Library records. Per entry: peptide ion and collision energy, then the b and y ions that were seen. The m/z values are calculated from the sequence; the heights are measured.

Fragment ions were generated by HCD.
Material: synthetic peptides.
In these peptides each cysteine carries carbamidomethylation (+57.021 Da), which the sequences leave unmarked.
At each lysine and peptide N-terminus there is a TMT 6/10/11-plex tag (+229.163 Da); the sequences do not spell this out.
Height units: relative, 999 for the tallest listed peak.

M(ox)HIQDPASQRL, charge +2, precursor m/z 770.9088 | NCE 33
1) 377.2056(50) "b(1)"
2) 503.2936(10) "y(4)"
3) 514.2645(30) "b(2)"
4) 582.8096(20) "y(10)++"
5) 627.3486(40) "b(3)"
6) 671.3835(999) "y(6)"
7) 705.3615(20) "b(10)++"
8) 755.4072(10) "b(4)"
9) 786.4105(20) "y(7)"
10) 870.4341(280) "b(5)"
11) 914.4690(40) "y(8)"
12) 1027.5531(40) "y(9)"
13) 1164.6119(60) "y(10)"

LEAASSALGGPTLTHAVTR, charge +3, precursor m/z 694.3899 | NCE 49
1) 175.1190(579) "y(1)"
2) 276.1666(90) "y(2)"
3) 292.1692(80) "y(5)++"
4) 343.2543(470) "b(1)"
5) 375.2350(80) "y(3)"
6) 446.2722(280) "y(4)"
7) 472.2969(869) "b(2)"
8) 543.3340(999) "b(3)"
9) 583.3311(220) "y(5)"
10) 614.3711(599) "b(4)"
11) 684.3787(430) "y(6)"
12) 701.4031(450) "b(5)"
13) 788.4351(410) "b(6)"
14) 797.4628(110) "y(7)"
15) 859.4723(200) "b(7)"
16) 898.5105(70) "y(8)"
17) 995.5632(60) "y(9)"
18) 1052.5847(60) "y(10)"
19) 1109.6062(110) "y(11)"

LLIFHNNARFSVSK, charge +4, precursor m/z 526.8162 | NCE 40
1) 343.2543(519) "b(1)"
2) 376.2757(190) "y(1)"
3) 427.2785(20) "b(5)++"
4) 456.3383(999) "b(2)"
5) 463.3078(230) "y(2)"
6) 463.5914(90) "y(10)+++"
7) 476.7925(20) "y(6)++"
8) 484.3000(50) "b(6)++"
9) 512.3110(70) "y(7)++"
10) 541.3214(40) "b(7)++"
11) 562.3762(50) "y(3)"
12) 569.3325(130) "y(8)++"
13) 569.4224(490) "b(3)"
14) 576.8400(30) "b(8)++"
15) 626.3540(490) "y(9)++"
16) 649.4082(110) "y(4)"
17) 694.8834(210) "y(10)++"
18) 716.4908(220) "b(4)"
19) 768.4177(80) "y(11)++"
20) 796.4766(60) "y(5)"

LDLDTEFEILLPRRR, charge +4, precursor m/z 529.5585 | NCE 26
1) 175.1190(30) "y(1)"
2) 292.6906(10) "y(4)++"
3) 343.2543(10) "b(1)"
4) 349.2326(70) "y(5)++"
5) 400.5839(180) "y(9)+++"
6) 405.7747(160) "y(6)++"
7) 458.2812(150) "b(2)"
8) 462.3167(350) "y(7)++"
9) 477.2806(60) "y(11)+++"
10) 515.6230(10) "y(12)+++"
11) 526.8380(599) "y(8)++"
12) 571.3653(180) "b(3)"
13) 600.3722(999) "y(9)++"
14) 664.8935(220) "y(10)++"
15) 686.3922(270) "b(4)"
16) 715.4174(110) "y(11)++"
17) 772.9308(20) "y(12)++"
18) 787.4399(110) "b(5)"
19) 916.4825(110) "b(6)"

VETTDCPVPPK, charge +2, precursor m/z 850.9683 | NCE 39
1) 329.2386(290) "b(1)"
2) 376.2757(959) "y(1)"
3) 458.2812(310) "b(2)"
4) 473.3285(460) "y(2)"
5) 559.3289(130) "b(3)"
6) 570.3813(999) "y(3)"
7) 660.3766(80) "b(4)"
8) 669.4497(20) "y(4)"
9) 766.5024(20) "y(5)"
10) 775.4035(410) "b(5)"
11) 926.5331(20) "y(6)"
12) 935.4341(220) "b(6)"
13) 1032.4869(70) "b(7)"
14) 1131.5553(80) "b(8)"

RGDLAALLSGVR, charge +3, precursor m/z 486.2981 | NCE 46
1) 175.1190(300) "y(1)"
2) 193.6393(50) "b(1)++"
3) 222.1500(30) "b(2)++"
4) 274.1874(20) "y(2)"
5) 279.6635(999) "b(3)++"
6) 331.2088(60) "y(3)"
7) 336.2055(90) "b(4)++"
8) 358.2267(40) "y(7)++"
9) 371.7241(190) "b(5)++"
10) 386.2713(30) "b(1)"
11) 393.7452(40) "y(8)++"
12) 407.2426(220) "b(6)++"
13) 418.2408(240) "y(4)"
14) 443.2928(20) "b(2)"
15) 450.2873(10) "y(9)++"
16) 463.7847(90) "b(7)++"
17) 520.3267(10) "b(8)++"
18) 531.3250(200) "y(5)"
19) 558.3197(170) "b(3)"
20) 644.4090(90) "y(6)"
21) 671.4038(60) "b(4)"
22) 715.4461(90) "y(7)"
23) 742.4409(120) "b(5)"
24) 786.4832(100) "y(8)"
25) 813.4780(140) "b(6)"
26) 899.5673(60) "y(9)"
27) 926.5621(50) "b(7)"

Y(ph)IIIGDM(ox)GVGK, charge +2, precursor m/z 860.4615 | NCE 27
1) 376.2757(160) "y(1)"
2) 433.2972(190) "y(2)"
3) 473.1999(120) "b(1)"
4) 532.3656(30) "y(3)"
5) 586.2839(130) "b(2)"
6) 589.3871(80) "y(4)"
7) 699.3680(240) "b(3)"
8) 736.4225(440) "y(5)"
9) 812.4521(370) "b(4)"
10) 851.4494(999) "y(6)"
11) 869.4735(130) "b(5)"
12) 908.4709(260) "y(7)"
13) 984.5005(470) "b(6)"
14) 1021.5549(90) "y(8)"
15) 1131.5359(30) "b(7)"
16) 1134.6390(60) "y(9)"
17) 1247.7230(40) "y(10)"
18) 1287.6257(30) "b(9)"
19) 1344.6472(40) "b(10)"

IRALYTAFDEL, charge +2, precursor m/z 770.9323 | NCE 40
1) 132.1019(110) "y(1)"
2) 343.2543(999) "b(1)"
3) 423.7736(50) "b(5)++"
4) 474.2974(330) "b(6)++"
5) 499.3554(40) "b(2)"
6) 509.8160(210) "b(7)++"
7) 583.3502(120) "b(8)++"
8) 640.8636(649) "b(9)++"
9) 683.4766(30) "b(4)"
10) 705.3849(40) "b(10)++"
11) 846.5399(80) "b(5)"
12) 947.5876(120) "b(6)"
13) 1018.6247(170) "b(7)"
14) 1280.7201(130) "b(9)"